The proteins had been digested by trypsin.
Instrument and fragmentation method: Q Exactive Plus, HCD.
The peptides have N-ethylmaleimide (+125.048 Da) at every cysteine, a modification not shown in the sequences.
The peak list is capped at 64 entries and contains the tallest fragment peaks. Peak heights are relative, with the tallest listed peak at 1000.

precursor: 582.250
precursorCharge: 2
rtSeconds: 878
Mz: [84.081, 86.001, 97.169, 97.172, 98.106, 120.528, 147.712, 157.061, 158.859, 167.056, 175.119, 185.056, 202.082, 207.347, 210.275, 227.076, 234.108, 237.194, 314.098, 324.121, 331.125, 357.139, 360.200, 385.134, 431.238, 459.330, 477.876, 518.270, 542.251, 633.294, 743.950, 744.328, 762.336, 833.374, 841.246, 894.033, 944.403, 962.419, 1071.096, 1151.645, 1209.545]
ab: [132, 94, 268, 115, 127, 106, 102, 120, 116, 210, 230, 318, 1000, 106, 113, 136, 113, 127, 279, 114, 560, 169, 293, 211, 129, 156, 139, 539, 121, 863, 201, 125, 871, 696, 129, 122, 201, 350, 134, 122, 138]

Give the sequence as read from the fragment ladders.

Since the precursor at m/z 582.250 has charge 2+, its neutral mass is 1162.485 Da.

Beginning at water plus a proton (19.018), read the y ions from the C-terminus:
y1 175.119: +156.101 = R
y3 360.200: +185.081 = a gap (could be A + N, or G + Q, in either order)
y4 431.238: +71.038 = A
y5 518.270: +87.032 = S
y6 633.294: +115.024 = D
y7 762.336: +129.042 = E
y8 833.374: +71.038 = A
y9 962.419: +129.045 = E
From the last y ion to the intact peptide (MH+): 201.07 = a gap (could be N + S, in either order)

b ions: N-terminus first, starting mass one proton (1.007):
b2 202.082: +201.075 = a gap (could be N + S, in either order)
b3 331.125: +129.043 = E

Sequence with mass gaps: [gap 201.075]EAEDSA[gap 185.081]R.

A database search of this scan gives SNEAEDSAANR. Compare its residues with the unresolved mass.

201.075: SN, 201.075 by calculation
185.081: AN, 185.080 by calculation
The whole peptide comes to 1162.485 Da, against 1162.485 measured.

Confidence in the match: secure, 99%
Interpreted peaks:
202.082: b2+
762.336: y7+
633.294: y6+
833.374: y8+
331.125: b3+
518.270: y5+
962.419: y9+
185.056: b2-NH3+
360.200: y3+
314.098: b3-NH3+
175.119: y1+
385.134: b4-NH3+
944.403: y9-H2O+
431.238: y4+
744.328: y7-H2O+